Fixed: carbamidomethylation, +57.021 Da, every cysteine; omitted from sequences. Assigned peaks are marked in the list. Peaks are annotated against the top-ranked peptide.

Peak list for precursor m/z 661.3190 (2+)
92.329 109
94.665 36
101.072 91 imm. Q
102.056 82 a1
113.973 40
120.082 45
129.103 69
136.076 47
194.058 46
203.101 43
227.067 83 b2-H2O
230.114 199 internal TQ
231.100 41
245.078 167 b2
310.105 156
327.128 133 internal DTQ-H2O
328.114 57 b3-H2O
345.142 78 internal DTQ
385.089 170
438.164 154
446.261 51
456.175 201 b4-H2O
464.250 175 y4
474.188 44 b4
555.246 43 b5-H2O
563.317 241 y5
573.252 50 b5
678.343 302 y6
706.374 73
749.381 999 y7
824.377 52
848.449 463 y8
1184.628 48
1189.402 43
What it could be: {"EDTQVADVTTSR": "99%"}
PTMs: none
Molecular formula: C52H88N16O24
Monoisotopic mass: 1320.6157 Da
Share of listed intensity explained: 74%
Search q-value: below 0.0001

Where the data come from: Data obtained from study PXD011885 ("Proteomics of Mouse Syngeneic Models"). The sample material stems from Mus musculus. The sample: strain: A20; tumor type: B cell lymphoma; extract: membrane-enriched fraction. Digestion was done with trypsin. Mass spectrometer Q Exactive, fragmentation HCD.